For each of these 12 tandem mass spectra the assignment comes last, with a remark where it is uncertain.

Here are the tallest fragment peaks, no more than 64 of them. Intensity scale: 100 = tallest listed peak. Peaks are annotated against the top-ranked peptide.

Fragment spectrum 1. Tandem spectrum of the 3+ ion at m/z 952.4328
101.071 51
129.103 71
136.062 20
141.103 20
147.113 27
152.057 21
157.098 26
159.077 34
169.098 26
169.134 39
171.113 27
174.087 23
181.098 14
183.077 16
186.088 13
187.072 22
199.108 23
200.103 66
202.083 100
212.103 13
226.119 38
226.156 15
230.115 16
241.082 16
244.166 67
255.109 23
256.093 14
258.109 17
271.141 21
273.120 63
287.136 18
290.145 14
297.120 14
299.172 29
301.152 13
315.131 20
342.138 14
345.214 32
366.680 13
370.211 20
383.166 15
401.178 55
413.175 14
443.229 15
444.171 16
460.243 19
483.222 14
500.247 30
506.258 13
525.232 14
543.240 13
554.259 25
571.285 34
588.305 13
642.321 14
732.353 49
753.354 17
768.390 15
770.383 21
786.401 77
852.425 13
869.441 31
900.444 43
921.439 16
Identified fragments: imm Q at 101.071; y1-H2O at 129.103; y1 at 147.113; int SA at 159.077; int VA at 171.113; a2 at 174.087; int PT-H2O at 181.098; int NA at 186.088; int PT at 199.108; int AQ at 200.103; b2 at 202.083; int QT-H2O at 212.103; y2-H2O at 226.156; int QT at 230.115; y2 at 244.166; b3-H2O at 255.109; b3-NH3 at 256.093; int AQA at 271.141; b3 at 273.120; int SAQ at 287.136; int AQV at 299.172; int VSN at 301.152; y3 at 345.214; int AQVA at 370.211; b4-H2O at 383.166; b4 at 401.178; y4 at 460.243; b5-NH3 at 483.222; b5 at 500.247; int PTQDT at 543.240; b6-NH3 at 554.259; b6 at 571.285; y5 at 588.305; b8-NH3 at 753.354; y7-H2O at 768.390; b8 at 770.383; y7 at 786.401; b9-NH3 at 852.425
Call: NSAQVAQAVSNASAAQTNSST(+79.97)PTQDTPK as its M+1 isotope
Probability: 0.35
Other candidates: NSAQVAQAVSNASAAQTNSS(+79.97)TPTQDTPK as its M+1 isotope (0.20); NSAQVAQAVSNASAAQTNS(+79.97)STPTQDTPK as its M+1 isotope (0.15); NSAQVAQAVSNASAAQT(+79.97)NSSTPTQDTPK as its M+1 isotope (0.10)
Protein match: SNF2-family ATP dependent chromatin remodeling factor snf21 (crf3-1, Q7RYI6)
Position in protein: 176-203

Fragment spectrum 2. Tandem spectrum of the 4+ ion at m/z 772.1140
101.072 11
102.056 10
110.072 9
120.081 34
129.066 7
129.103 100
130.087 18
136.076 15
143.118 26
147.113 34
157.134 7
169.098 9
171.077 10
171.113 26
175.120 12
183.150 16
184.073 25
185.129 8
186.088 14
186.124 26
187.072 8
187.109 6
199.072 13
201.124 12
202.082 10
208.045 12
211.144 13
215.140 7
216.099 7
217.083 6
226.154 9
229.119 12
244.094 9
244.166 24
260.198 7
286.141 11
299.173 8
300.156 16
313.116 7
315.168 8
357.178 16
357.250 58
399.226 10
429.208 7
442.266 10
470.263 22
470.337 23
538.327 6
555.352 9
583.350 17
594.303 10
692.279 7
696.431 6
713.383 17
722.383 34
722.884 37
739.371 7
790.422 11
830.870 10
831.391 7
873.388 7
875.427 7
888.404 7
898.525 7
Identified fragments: imm Q at 101.072; imm H at 110.072; y1-H2O at 129.103; y1-NH3 at 130.087; a2 at 143.118; y1 at 147.113; b2 at 171.113; y2-H2O at 226.154; y2 at 244.166; int GLD at 286.141; int LGQ at 299.173; int LDA at 300.156; int GLDA at 357.178; b4 at 399.226; a5 at 442.266; b5 at 470.263; a6 at 555.352; b6 at 583.350; y6-H3PO4 at 594.303; y6 at 692.279; b7 at 696.431; y8-H3PO4 at 790.422; y16-H3PO4++ at 830.870; y8 at 888.404
Call: LGLDAILGQSSTAVSNTDGKTS(+79.97)PVGSHS(+79.97)PK as its M+1 isotope
Probability: 0.35
Other candidates: LGLDAILGQSSTAVSNTDGKTS(+79.97)PVGS(+79.97)HSPK as its M+1 isotope (0.15); LGLDAILGQSSTAVSNTDGKT(+79.97)SPVGSHS(+79.97)PK as its M+1 isotope (0.10); LGLDAILGQSSTAVS(+79.97)NTDGKTSPVGSHS(+79.97)PK as its M+1 isotope (0.05)

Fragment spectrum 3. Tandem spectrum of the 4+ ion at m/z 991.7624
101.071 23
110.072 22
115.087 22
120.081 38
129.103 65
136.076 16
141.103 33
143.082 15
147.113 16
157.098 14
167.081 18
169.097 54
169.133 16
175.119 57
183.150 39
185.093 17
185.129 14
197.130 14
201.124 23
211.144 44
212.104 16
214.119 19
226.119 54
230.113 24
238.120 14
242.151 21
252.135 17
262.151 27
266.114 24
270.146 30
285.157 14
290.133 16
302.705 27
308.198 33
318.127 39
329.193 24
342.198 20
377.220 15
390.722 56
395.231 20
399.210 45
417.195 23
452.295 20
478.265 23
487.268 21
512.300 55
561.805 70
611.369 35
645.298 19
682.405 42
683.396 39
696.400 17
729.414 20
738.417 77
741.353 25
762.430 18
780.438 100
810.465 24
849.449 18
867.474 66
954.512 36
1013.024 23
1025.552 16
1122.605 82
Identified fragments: imm Q at 101.071; y1 at 175.119; int PAT-H2O at 252.135; int PAT at 270.146; y6-NH3++ at 285.157; a2 at 290.133; int LPP at 308.198; b2 at 318.127; y3 at 329.193; y7++ at 342.198; y8++ at 390.722; int SLPP at 395.231; b3 at 417.195; y5 at 487.268; b5 at 645.298; y15-H2O++ at 729.414; y15++ at 738.417; y8-H2O at 762.430; y8 at 780.438; y9-H2O at 849.449; y9 at 867.474
Call: MWVVESAS(+79.97)PSPSAPATPLLQASSLPPLSTLSPPVASPGR as its M+1 isotope
Probability: 0.50
Other candidates: MWVVESASPS(+79.97)PSAPATPLLQASSLPPLSTLSPPVASPGR as its M+1 isotope (0.20); MWVVES(+79.97)ASPSPSAPATPLLQASSLPPLSTLSPPVASPGR as its M+1 isotope (0.05)

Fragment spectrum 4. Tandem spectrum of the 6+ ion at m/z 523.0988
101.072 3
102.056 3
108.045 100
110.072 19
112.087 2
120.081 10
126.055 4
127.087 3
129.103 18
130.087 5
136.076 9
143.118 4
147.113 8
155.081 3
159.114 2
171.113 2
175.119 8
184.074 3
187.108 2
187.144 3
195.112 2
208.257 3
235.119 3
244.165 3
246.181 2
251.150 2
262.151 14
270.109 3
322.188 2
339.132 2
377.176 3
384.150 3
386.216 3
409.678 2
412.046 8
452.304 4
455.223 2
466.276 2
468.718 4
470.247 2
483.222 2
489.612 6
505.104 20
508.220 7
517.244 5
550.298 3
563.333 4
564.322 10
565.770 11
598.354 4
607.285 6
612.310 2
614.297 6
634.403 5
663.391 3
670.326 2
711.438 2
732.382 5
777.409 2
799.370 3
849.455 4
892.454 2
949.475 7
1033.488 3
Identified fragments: imm Q at 101.072; imm H at 110.072; y1-H2O at 129.103; y1-NH3 at 130.087; y1 at 147.113; y2 at 244.165; b6 at 598.354; y6 at 612.310; b7 at 711.438
Call: KLGLDAILGQSSTAVSNTDGKTS(+79.97)PVGSHSPK as its M+1 isotope
Probability: 0.20
Other candidates: KLGLDAILGQSSTAVS(+79.97)NTDGKTSPVGSHSPK as its M+1 isotope (0.10); KLGLDAILGQSSTAVSNTDGKT(+79.97)SPVGSHSPK as its M+1 isotope (0.05); KLGLDAILGQSSTAVSNT(+79.97)DGKTSPVGSHSPK as its M+1 isotope (0.05)

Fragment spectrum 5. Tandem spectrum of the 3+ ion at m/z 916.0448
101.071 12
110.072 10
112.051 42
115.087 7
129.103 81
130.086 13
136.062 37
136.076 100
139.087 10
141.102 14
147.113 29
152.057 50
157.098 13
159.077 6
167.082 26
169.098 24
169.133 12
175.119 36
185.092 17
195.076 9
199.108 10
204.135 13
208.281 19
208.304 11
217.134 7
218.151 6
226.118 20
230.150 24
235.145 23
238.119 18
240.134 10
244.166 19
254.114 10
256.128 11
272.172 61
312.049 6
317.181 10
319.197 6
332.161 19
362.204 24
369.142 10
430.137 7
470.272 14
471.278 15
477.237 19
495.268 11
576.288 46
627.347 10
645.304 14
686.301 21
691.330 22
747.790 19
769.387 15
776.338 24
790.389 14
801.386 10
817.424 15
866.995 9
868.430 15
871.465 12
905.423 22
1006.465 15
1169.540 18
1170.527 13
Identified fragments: y1-H2O at 129.103; y1-NH3 at 130.086; imm Y at 136.076; y1 at 147.113; b4-NH3++ at 199.108; y2 at 204.135; b2 at 230.150; int SPA-H2O at 238.119; int PAA at 240.134; int SPA at 256.128; b3 at 317.181; y4 at 362.204; y5 at 477.237; y6 at 576.288; b7 at 627.347; y7 at 691.330; y8 at 790.389; y9 at 905.423; y10 at 1006.465; y11 at 1169.540
Call: TKSPAAAGES(+79.97)GSES(+79.97)GVYTDVDVDSAGK as its M+1 isotope
Probability: 0.40
Other candidates: TKSPAAAGESGS(+79.97)ES(+79.97)GVYTDVDVDSAGK as its M+1 isotope (0.25); TKSPAAAGES(+79.97)GS(+79.97)ESGVYTDVDVDSAGK as its M+1 isotope (0.25)
Protein match: Lcc3 (NCU03498, Q1K4N8)
Position in protein: 615-641

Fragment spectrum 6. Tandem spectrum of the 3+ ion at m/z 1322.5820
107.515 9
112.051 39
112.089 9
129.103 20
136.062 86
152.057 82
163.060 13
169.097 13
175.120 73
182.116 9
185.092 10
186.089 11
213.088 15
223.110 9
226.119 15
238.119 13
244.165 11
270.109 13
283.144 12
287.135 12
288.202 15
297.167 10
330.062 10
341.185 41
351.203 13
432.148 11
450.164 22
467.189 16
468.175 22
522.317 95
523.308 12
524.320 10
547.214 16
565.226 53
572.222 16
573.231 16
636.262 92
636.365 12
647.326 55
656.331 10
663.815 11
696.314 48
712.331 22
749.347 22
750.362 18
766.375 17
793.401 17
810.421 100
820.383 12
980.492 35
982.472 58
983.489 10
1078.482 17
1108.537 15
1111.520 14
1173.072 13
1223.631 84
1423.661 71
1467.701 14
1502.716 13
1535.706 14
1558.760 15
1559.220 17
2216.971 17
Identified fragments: imm R-NH3 at 112.089; y1 at 175.120; b2 at 186.089; b3-NH3 at 270.109; b3 at 287.135; y2 at 288.202; int PDK at 341.185; y4 at 522.317; y5 at 636.365; y12++ at 663.815; y13++ at 712.331; b8-H3PO4 at 766.375; y7-NH3 at 793.401; y7 at 810.421; y9 at 982.472; y22-H3PO4++ at 1108.537; y10 at 1111.520; y13 at 1423.661; y31-H3PO4++ at 1558.760; y21 at 2216.971
Call: QGTES(+79.97)PALATSSTPDKPAS(+79.97)LAAGNEPSQEGDSSNPHIR as its M+1 isotope
Probability: 0.45
Other candidates: QGTES(+79.97)PALATSST(+79.97)PDKPASLAAGNEPSQEGDSSNPHIR as its M+1 isotope (0.15); QGTES(+79.97)PALATSS(+79.97)TPDKPASLAAGNEPSQEGDSSNPHIR as its M+1 isotope (0.10); QGTES(+79.97)PALATS(+79.97)STPDKPASLAAGNEPSQEGDSSNPHIR as its M+1 isotope (0.05)

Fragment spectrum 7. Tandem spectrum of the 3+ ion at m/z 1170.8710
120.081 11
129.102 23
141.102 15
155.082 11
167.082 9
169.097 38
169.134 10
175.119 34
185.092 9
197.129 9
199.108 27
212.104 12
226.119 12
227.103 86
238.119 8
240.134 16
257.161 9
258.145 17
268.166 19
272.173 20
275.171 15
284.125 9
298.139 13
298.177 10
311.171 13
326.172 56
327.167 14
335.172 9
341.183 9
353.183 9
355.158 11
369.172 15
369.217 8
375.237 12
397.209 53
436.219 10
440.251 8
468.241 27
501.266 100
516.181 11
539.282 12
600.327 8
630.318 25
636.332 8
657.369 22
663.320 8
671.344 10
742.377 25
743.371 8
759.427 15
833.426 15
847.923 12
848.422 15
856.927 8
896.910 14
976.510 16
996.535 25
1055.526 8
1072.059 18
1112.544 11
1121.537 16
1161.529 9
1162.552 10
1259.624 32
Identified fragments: y1 at 175.119; b4-H2O at 369.172; y3 at 375.237; y13++ at 630.318; y18-H3PO4++ at 847.923; y18-H3PO4++ isotope at 848.422; y18++ at 896.910; y10 at 976.510; y22-H3PO4++ at 1055.526; y12 at 1162.552; y13 at 1259.624
Call: ESGILLEDDDSQQLSSPPSAT(+79.97)PGEGGGESTISLR as its M+1 isotope
Probability: 0.35
Other candidates: ESGILLEDDDSQQLSSPPS(+79.97)ATPGEGGGESTISLR as its M+1 isotope (0.15)

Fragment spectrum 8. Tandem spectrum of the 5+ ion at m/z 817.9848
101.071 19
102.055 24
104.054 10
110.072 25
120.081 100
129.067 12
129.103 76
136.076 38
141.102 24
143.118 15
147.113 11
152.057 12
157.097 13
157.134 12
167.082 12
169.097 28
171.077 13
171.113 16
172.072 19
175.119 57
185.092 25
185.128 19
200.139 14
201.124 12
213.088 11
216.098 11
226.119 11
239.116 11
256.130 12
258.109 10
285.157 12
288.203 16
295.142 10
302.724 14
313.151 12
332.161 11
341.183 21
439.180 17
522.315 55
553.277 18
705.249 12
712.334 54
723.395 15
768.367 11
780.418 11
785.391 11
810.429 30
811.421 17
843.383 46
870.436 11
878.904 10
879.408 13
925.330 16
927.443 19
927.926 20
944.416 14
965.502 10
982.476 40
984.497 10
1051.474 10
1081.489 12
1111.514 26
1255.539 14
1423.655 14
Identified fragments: imm Q at 101.071; imm E at 102.055; imm H at 110.072; y1 at 175.119; b2 at 200.139; int PAS at 256.130; y2 at 288.203; int PSQ-H2O at 295.142; int PSQ at 313.151; int PDK at 341.183; y4 at 522.315; y13++ at 712.334; y6 at 723.395; y7 at 810.429; b10-H3PO4 at 965.502; y9 at 982.476; y10 at 1111.514; y13 at 1423.655
Call: AKQGTES(+79.97)PALATSSTPDKPASLAAGNEPSQEGDSSNPHIR as its M+2 isotope
Probability: 0.50
Other candidates: AKQGTESPALATSST(+79.97)PDKPASLAAGNEPSQEGDSSNPHIR as its M+2 isotope (0.10); AKQGT(+79.97)ESPALATSSTPDKPASLAAGNEPSQEGDSSNPHIR as its M+2 isotope (0.10); AKQGTESPALATS(+79.97)STPDKPASLAAGNEPSQEGDSSNPHIR as its M+2 isotope (0.05)

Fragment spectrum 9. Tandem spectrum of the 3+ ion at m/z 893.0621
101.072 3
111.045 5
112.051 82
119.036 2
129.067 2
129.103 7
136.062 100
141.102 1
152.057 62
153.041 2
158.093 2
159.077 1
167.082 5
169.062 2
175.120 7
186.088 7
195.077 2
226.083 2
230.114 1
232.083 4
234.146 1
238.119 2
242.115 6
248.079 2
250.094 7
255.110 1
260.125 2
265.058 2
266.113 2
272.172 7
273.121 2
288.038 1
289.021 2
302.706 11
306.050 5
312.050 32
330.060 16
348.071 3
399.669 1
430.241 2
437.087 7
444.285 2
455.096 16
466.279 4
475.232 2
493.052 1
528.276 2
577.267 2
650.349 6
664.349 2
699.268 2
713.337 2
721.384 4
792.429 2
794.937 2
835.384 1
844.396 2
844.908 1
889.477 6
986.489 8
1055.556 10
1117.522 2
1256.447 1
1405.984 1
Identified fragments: imm Q at 101.072; a2 at 158.093; b2-NH3 at 169.062; y1 at 175.120; b2 at 186.088; b3-H2O at 255.110; b3 at 273.121; y11-H3PO4++ at 528.276; y11++ at 577.267; y6 at 650.349; b16-H3PO4++ at 713.337; y7 at 721.384; y8 at 792.429; y9 at 889.477; y11-H3PO4 at 1055.556; b12 at 1117.522
Call: GQSAASNQSSKAPS(+79.97)AAPS(+79.97)PAASSTSLR as its M+1 isotope
Probability: 0.65
Other candidates: GQSAAS(+79.97)NQSSKAPSAAPS(+79.97)PAASSTSLR as its M+1 isotope (0.15)

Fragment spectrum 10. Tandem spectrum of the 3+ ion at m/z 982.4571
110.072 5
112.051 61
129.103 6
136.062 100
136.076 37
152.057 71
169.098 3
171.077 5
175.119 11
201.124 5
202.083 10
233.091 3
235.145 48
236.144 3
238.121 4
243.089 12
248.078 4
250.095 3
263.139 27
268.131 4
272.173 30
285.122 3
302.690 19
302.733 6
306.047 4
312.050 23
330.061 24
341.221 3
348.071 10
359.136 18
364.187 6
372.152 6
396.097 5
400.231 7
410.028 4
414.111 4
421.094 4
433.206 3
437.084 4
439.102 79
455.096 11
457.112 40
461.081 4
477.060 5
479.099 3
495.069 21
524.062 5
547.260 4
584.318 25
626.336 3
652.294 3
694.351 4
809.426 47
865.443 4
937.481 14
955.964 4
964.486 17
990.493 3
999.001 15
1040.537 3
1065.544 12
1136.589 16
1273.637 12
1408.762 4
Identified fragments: imm H at 110.072; imm Y at 136.076; y1 at 175.119; a2 at 235.145; b2 at 263.139; y2 at 272.173; b3 at 364.187; y3 at 400.231; b4-H2O at 433.206; y5 at 584.318; b6 at 652.294; y7 at 809.426; y15++ at 865.443; y8 at 937.481; y17++ at 964.486; y18-H3PO4++ at 999.001; y9 at 1065.544; y10 at 1136.589; y11 at 1273.637
Call: YVTSNSPTS(+79.97)PTTVQQHAQQPQPSQPR as its M+1 isotope
Probability: 0.95
Other candidates: n/a
Mods: phosphorylation on S9
Molecular formula: C121H191N38O46P
Share of listed intensity explained: 35%
Protein match: Meiotic expression up-regulated protein 14 (NCU02540, Q7SHS4)
Position in protein: 269-294
Residues the ladder does not order: Y1-V2, S4-S6, P7-S9, P10-T11, T12-Q15, P20-Q21, P22-S23

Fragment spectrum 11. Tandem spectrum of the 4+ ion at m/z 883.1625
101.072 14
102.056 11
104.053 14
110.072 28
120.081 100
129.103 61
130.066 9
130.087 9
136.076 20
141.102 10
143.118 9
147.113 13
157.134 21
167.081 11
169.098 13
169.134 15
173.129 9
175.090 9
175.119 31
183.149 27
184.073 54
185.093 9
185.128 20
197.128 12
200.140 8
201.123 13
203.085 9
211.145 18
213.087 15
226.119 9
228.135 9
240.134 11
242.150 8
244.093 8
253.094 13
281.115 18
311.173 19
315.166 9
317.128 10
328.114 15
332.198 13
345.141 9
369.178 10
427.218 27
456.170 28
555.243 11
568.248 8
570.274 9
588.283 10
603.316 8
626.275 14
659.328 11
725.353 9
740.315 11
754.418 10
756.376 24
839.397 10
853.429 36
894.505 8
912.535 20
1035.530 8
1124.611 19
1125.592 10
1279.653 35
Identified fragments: imm Q at 101.072; imm M at 104.053; imm H at 110.072; imm F at 120.081; a2 at 175.090; y1 at 175.119; b2 at 203.085; int NSL at 315.166; b3 at 317.128; int PDD at 328.114; y8++ at 427.218; int PDDQ at 456.170; int PDDQV at 555.243; b6-H2O at 570.274; b6 at 588.283; int PDDQVA at 626.275; y6 at 659.328; y7 at 756.376; y8 at 853.429; y10-H3PO4 at 1035.530; y12-H3PO4 at 1279.653
Call: MANSLAPDDQVAVVTASDLHDPFLS(+79.97)PPGQNNAR as its M+2 isotope
Probability: 0.85
Other candidates: n/a
Mods: phosphorylation on S25
Molecular formula: C147H232N43O54PS
Share of listed intensity explained: 42%
Protein match: AMI1 protein (eat-3, Q7SDY4)
Position in protein: 6-38
Residues the ladder does not order: M1-A2, S4-A6, P7-S25, G28-A32

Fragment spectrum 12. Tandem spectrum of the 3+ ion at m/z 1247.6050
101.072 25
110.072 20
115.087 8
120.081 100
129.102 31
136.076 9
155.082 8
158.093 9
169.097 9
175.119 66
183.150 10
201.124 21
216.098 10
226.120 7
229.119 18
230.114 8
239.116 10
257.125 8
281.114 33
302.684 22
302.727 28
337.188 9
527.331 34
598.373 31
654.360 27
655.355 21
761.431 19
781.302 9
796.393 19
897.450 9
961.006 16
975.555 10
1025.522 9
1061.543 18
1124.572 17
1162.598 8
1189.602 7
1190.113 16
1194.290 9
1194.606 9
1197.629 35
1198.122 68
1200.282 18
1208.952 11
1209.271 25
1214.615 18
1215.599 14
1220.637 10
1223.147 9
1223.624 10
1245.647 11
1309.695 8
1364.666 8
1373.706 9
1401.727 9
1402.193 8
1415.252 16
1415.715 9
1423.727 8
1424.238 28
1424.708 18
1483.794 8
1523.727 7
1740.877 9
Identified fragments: imm Q at 101.072; imm H at 110.072; imm Y at 136.076; y1-NH3 at 158.093; y1 at 175.119; b2 at 201.124; int AQG at 257.125; y5 at 527.331; y6 at 598.373; y7 at 761.431; b7 at 796.393; b8 at 897.450; y18-H3PO4++ at 961.006; y9 at 975.555; precursor-H3PO4+++ at 1214.615; y26-H3PO4++ at 1423.727; y26-H3PO4++ isotope at 1424.238
Call: LSQQTTHTQQQIQAQGQSYSRPTS(+79.97)TLYAPIAAR as its M+1 isotope
Probability: 0.35
Other candidates: LSQQTTHTQQQIQAQGQSYS(+79.97)RPTSTLYAPIAAR as its M+1 isotope (0.20); LSQQTTHTQQQIQAQGQS(+79.97)YSRPTSTLYAPIAAR as its M+1 isotope (0.20); LSQQTTHTQQQIQAQGQSYSRPT(+79.97)STLYAPIAAR as its M+1 isotope (0.10)
Protein match: MAP kinase activator (NCU06593, Q7S9S2)
Position in protein: 273-305

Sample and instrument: The sample was obtained from Neurospora crassa. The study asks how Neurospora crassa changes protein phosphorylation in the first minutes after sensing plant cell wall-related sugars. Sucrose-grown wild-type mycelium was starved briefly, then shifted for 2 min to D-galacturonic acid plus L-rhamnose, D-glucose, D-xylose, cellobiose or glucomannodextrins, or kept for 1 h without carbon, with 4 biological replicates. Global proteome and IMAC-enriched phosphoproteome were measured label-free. Digestion of the proteins employed trypsin. What were the spectra measured on? Q Exactive.